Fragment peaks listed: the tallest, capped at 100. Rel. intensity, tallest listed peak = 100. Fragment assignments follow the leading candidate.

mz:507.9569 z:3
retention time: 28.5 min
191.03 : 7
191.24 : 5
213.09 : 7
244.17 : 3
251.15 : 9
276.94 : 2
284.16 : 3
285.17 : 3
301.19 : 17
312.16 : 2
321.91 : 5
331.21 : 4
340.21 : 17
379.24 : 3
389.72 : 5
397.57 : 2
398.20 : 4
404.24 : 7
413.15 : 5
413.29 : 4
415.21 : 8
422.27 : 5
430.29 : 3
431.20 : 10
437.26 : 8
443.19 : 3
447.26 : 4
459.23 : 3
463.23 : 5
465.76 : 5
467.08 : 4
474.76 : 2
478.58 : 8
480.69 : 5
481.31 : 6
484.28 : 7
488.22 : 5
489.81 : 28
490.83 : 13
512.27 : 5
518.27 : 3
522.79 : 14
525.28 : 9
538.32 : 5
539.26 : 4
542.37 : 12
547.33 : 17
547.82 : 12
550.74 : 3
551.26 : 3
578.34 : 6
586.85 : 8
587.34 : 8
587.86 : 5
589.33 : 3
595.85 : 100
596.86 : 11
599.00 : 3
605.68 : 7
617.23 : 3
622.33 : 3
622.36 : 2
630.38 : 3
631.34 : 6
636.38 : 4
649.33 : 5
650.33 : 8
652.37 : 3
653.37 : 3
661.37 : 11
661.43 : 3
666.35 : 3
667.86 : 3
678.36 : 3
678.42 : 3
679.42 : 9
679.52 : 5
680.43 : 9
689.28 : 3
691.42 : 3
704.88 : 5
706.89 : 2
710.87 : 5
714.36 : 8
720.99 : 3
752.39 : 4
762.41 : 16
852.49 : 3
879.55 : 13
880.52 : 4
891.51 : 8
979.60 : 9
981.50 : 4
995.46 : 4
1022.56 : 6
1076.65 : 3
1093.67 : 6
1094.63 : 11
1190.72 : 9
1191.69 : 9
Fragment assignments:
| m/z | ion |
|---|---|
| 244.17 | y(2) |
| 301.19 | y(3) |
| 542.37 | y(5) |
| 679.42 | y(6) |
| 340.21 | y(6)²⁺ |
| 879.55 | y(8) |
| 489.81 | y(9)²⁺ |
| 547.33 | y(10)²⁺ |
| 595.85 | y(11)²⁺ |
| 661.37 | y(12)²⁺ |
| 704.88 | y(13)²⁺ |
| 284.16 | y(3)-NH3 |
| 538.32 | y(10)-H2O²⁺ |
| 586.85 | y(11)-H2O²⁺ |
| 587.34 | y(11)-NH3²⁺ |
| 652.37 | y(12)-H2O²⁺ |
| 631.34 | b(12)-NH3²⁺ |
| 312.16 | int(PDV) |
| 443.19 | int(MPDV) |
| 512.27 | int(PDVSL) |
| 649.33 | int(PDVSLH) |
Proposed sequence: ISMPDVSLHLKGPK - firm, 99%
Formula: C68H116N18O19S
Share of listed intensity explained: 40%
Backbone bonds with an ion: 10 of 13
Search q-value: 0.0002
Order taken from the database: S7-L8, L10-K11, P13-K14

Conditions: Source organism: Ovis aries. Proteolytic enzyme: trypsin. The measurements were made on timsTOF Pro.